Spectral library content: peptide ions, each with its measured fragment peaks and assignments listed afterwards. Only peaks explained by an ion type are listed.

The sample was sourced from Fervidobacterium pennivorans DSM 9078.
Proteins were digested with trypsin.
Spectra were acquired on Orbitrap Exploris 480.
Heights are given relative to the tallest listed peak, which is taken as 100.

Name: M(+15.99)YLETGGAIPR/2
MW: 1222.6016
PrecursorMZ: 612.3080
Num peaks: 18
136.076 52 immonium Y
175.118 22 y1
247.108 13 b2-CH4SO
255.145 18 y2-NH3
272.171 30 y2
283.109 96 a2
287.137 9 internal TGGA
311.105 56 b2
360.192 15 b3-CH4SO
385.258 8 y3
424.189 43 b3
513.312 10 y5
570.336 35 y6
580.308 8 parent-CH4SO++
671.381 67 y7
800.423 100 y8
913.508 87 y9
1076.577 17 y10
Conf.: 99%

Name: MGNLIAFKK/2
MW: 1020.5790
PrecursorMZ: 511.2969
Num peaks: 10
120.081 100 immonium F
129.102 7 y1-H2O
147.113 2 y1
189.070 1 b2
275.208 1 y2
303.111 3 b3
422.277 1 y3
493.314 3 y4
606.398 3 y5
890.547 3 y8
Conf.: 99%

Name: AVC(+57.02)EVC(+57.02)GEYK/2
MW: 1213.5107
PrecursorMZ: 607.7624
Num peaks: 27
129.103 18 y1-H2O
130.087 9 y1-NH3
133.043 47 immonium C(cam)
136.076 7 immonium Y
143.118 100 a2
147.113 20 y1
171.113 21 b2
232.111 4 internal VC(+57.02)-CO
260.106 8 internal VC(+57.02)
262.084 15 internal C(+57.02)E-CO
290.080 23 internal C(+57.02)E
310.177 24 y2
331.143 7 b3
347.103 11 internal C(+57.02)GE
371.141 5 internal VC(+57.02)E-H2O
389.150 13 internal VC(+57.02)E
446.172 4 internal EVC(+57.02)G
496.242 20 y4
510.161 3 internal C(+57.02)GEY
513.709 5 y8-H2O++
549.183 3 internal C(+57.02)EVC(+57.02)
639.238 4 y5-NH3
656.269 37 y5
755.339 40 y6
866.375 6 y7-H2O
884.380 25 y7
1044.413 54 y8
Conf.: 99%